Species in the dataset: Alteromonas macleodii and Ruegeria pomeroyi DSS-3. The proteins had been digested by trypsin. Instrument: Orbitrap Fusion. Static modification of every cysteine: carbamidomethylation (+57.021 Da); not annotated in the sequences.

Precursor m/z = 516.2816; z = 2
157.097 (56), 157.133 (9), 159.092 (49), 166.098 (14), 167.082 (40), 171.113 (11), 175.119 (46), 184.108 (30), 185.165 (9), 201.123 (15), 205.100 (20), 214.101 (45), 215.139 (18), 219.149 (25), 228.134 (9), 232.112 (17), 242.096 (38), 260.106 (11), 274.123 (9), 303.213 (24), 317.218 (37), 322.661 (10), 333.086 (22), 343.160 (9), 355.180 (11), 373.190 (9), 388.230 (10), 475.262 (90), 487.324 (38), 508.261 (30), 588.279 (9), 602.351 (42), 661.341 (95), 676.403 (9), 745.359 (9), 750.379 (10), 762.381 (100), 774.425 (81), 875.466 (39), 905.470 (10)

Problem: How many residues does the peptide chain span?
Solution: Length: 10 residues.

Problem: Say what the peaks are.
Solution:
  317.218 y3 +GLK
  487.324 y5 +GL
  602.351 y6 +D
  762.381 y7 +C
  875.466 y8 +I
  157.097 b2 +GV
  745.359 y7-NH3
  228.134 int(GLG)
  333.086 int(CDG)
  343.160 int(DGLG)
  373.190 int(VIC)

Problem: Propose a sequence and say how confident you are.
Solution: GVICDGLGLK (near certain)

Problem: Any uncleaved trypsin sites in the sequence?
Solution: No site was missed.

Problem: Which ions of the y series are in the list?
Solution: y3, y5, y6, y7 and y8.

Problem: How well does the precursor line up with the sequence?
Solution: Calc. m/z 516.2813, error +0.5 ppm.